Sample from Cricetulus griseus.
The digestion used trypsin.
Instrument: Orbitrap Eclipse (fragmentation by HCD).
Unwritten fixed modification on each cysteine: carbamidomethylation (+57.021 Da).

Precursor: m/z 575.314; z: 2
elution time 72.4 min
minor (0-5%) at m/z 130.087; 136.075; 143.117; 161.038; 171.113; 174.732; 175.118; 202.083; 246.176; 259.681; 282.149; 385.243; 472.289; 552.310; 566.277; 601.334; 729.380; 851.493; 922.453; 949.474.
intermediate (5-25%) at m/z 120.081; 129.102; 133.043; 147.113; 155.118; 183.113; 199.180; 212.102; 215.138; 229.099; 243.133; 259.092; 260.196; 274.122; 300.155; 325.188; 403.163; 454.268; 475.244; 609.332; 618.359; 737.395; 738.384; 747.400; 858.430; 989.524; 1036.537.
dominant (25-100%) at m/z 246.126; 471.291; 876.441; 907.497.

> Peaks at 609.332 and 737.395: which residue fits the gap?
Observed difference: 128.063. Matching residue: glutamine (Q). Residue mass: 128.059.

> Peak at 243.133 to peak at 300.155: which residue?
A gap of 57.022 fits glycine (G), residue mass 57.021.

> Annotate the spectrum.
y1 175.12
y4 552.31
y5 609.33
y6 737.40
y8 907.50
y9 1036.54
b2 243.13
b3 300.16
b3-H2O 282.15
a2 215.14
imm Y 136.08

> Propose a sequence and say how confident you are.
LEGLQGYTLR (99%)
Another precursor seems to contribute: CLEEFPNLK, charge 2, m/z 575.28; its peaks: y1 147.11, y2 260.20, b2 274.12, b3 403.16, y4 471.29, y5 618.36, y6 747.40, y7 876.44, y8 989.52